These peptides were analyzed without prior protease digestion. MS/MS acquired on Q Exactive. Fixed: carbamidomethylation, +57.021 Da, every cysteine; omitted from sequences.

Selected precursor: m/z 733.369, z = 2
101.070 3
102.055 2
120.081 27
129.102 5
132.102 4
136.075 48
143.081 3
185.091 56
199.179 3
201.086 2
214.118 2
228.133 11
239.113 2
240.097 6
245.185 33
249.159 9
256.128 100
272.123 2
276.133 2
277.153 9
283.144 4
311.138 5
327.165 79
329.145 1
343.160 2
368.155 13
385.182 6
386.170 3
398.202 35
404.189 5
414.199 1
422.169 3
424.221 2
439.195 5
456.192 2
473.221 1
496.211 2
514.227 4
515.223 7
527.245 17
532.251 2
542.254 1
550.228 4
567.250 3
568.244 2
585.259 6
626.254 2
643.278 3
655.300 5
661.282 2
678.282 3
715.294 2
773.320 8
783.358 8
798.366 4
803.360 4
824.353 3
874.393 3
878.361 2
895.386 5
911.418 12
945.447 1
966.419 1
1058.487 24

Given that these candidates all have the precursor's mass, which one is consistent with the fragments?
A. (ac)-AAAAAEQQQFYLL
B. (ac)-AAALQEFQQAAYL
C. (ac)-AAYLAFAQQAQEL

The answer is A. b and y ion matches: 11 for A, 3 for B and 2 for C.

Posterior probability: 0.99
Annotated peaks: 132.102 = y1 +L; 245.185 = y2 +L; 185.091 = b2 +(ac)-AA; 256.128 = b3 +A; 327.165 = b4 +A; 398.202 = b5 +A; 527.245 = b6 +E; 655.300 = b7 +Q; 783.358 = b8 +Q; 911.418 = b9 +Q; 1058.487 = b10 +F; 228.133 = a3; 143.081 = internal AA; 201.086 = internal AE; 214.118 = internal AAA; 249.159 = internal YL-CO; 272.123 = internal AAE; 276.133 = internal QF; 277.153 = internal YL; 283.144 = internal FY-CO; 311.138 = internal FY; 329.145 = internal AEQ; 343.160 = internal AAAE; 385.182 = internal QQQ; 404.189 = internal QQF; 424.221 = internal FYL; 439.195 = internal QFY; 514.227 = internal EQQQ; 532.251 = internal QQQF; 567.250 = internal QQFY; 101.070 = Imm-Q; 102.055 = Imm-E; 120.081 = Imm-F; 136.075 = Imm-Y